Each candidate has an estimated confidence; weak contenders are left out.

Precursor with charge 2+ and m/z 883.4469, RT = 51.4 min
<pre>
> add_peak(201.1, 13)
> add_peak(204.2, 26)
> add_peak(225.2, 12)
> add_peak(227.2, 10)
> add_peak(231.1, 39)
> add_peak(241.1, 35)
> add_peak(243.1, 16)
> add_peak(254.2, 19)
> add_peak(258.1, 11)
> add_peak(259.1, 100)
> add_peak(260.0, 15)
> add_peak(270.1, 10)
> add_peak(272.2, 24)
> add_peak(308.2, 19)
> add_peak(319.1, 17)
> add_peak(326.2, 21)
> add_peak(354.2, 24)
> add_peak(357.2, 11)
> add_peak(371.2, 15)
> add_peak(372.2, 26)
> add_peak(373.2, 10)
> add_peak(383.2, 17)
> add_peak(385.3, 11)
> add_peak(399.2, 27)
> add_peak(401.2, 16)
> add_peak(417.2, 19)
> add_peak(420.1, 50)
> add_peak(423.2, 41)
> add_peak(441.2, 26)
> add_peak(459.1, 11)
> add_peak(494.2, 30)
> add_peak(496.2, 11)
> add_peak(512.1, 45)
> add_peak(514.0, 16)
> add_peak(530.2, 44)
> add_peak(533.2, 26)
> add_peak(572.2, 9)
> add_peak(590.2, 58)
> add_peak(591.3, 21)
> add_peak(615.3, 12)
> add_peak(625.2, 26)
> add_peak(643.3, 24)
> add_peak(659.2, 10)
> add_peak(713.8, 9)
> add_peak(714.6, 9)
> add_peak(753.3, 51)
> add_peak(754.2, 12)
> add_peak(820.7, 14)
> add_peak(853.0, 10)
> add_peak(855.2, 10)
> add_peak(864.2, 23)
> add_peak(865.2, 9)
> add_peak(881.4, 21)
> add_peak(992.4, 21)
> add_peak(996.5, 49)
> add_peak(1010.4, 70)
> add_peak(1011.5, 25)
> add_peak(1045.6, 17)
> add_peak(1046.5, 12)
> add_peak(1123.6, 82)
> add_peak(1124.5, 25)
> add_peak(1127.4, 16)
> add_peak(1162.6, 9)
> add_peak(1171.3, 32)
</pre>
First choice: EEISALIEQYGLTDGK (0.99)
Calculated mass: 1764.8782 Da
Precursor error: +0.6 ppm
Matched intensity: 59%
Cleavages seen: 13 of 15
Source protein: Sulfite reductase [NADPH] hemoprotein beta-component (cysI, O32213)
Position in protein: 409-424
Observed mass: 1764.879 Da
Order not fixed by the main ion series: G15-K16
Peak identities: [(204.2, "y2"), (231.1, "a2"), (241.1, "b2-H2O"), (259.1, "b2"), (319.1, "y3"), (354.2, "b3-H2O"), (372.2, "b3"), (420.1, "y4"), (441.2, "b4-H2O or y8²⁺"), (459.1, "b4"), (512.1, "b5-H2O"), (530.2, "b5"), (533.2, "y5"), (590.2, "y6"), (591.3, "y6 13C"), (615.3, "a6"), (625.2, "b6-H2O"), (643.3, "b6"), (753.3, "y7"), (754.2, "y7 13C"), (881.4, "y8"), (992.4, "y9-H2O"), (1010.4, "y9"), (1011.5, "y9 13C"), (1123.6, "y10"), (1124.5, "y10 13C")]

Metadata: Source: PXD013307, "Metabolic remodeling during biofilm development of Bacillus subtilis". This one is from Bacillus subtilis subsp. subtilis NCIB 3610 = ATCC 6051 = DSM 10. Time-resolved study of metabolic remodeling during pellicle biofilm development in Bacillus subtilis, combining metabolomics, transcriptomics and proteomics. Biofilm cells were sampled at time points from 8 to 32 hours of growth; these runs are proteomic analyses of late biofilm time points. For digestion, trypsin was used. Ions fragmented via HCD. The fragment scans are low resolution (about ±0.5 m/z).